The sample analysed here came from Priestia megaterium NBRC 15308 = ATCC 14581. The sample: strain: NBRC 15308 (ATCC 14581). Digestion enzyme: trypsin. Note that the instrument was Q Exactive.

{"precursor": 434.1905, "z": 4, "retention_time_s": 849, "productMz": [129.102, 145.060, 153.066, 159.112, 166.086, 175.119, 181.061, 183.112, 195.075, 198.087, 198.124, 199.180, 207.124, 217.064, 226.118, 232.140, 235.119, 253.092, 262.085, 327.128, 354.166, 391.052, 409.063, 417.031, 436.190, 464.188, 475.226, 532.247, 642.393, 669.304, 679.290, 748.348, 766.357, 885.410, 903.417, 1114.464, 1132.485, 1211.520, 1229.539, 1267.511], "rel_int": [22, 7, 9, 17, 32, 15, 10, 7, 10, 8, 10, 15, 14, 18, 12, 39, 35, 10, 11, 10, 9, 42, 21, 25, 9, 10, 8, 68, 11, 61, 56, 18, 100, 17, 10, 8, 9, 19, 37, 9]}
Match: GSVM[Oxidation]NPNDHPHGGGEGR - almost certain
Mods: oxidation on M4; Molecular formula: C68H104N26O26S; Matched intensity: 59%; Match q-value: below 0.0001; Species: Priestia megaterium; Precursor neutral mass: 1732.733 Da; Order taken from the database: G1-S2, V3-N5, N7-D8, G13-E15
Interpreted peaks: 766.357 y8 | 532.247 y6 | 669.304 y7 | 232.140 y2 | 1229.539 y12 | 235.119 internal-HP | 1211.520 y12-18 | 748.348 y8-18 | 885.410 y9-18 | 175.119 y1 | 207.124 internal-HP-28 | 226.118 b3-18 | 262.085 internal-M[Oxidation]N | 464.188 internal-PNDH | 327.128 internal-PND | 903.417 y9 | 253.092 internal-DH | 1132.485 y11 | 475.226 y5 | 145.060 b2